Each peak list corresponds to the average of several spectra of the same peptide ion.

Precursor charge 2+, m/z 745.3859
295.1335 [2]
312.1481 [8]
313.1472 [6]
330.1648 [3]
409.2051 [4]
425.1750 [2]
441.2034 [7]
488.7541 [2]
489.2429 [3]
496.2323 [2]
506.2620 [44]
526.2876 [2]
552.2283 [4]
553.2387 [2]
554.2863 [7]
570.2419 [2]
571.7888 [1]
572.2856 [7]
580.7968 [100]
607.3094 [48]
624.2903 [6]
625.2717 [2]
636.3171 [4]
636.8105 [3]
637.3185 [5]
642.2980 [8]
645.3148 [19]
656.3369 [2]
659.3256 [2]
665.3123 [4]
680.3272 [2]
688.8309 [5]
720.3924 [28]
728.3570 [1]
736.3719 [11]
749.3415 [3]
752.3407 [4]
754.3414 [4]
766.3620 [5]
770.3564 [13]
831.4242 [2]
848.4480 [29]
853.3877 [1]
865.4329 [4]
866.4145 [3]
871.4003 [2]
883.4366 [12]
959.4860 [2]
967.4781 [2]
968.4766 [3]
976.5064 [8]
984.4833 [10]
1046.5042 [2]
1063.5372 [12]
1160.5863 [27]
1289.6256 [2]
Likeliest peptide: LSEPSQQITPAYR
Reliability: 99%
PTMs: none; Explained intensity: 90%
Fragment annotation:
y10++ 580.7968
y5 607.3094
y4 506.2620
y7 848.4480
y6 720.3924
y10 1160.5863
y11++ 645.3148
b7 770.3564
y9 1063.5372
b8 883.4366
prec-H2O++ 736.3719
b9 984.4833
b3-H2O 312.1481
y8 976.5064
b6 642.2980
int(PSQQ) 441.2034
int(PSQQI) 554.2863
y10-NH3++ 572.2856
b6-H2O 624.2903
int(PSQ) 313.1472
y12++ 688.8309
b7-H2O 752.3407
b8-H2O 865.4329
y11-H2O++ 636.3171
y11-NH3++ 636.8105
y4-NH3 489.2429
b8-NH3 866.4145
y8-NH3 959.4860
y9-NH3 1046.5042
y8++ 488.7541
y11 1289.6256
b6-NH3 625.2717
y7-NH3 831.4242
b5-H2O 496.2323
int(PSQ-H2O) 295.1335
y10-H2O++ 571.7888

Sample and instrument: Species sampled: Zea mays. MS/MS fragmentation: CID.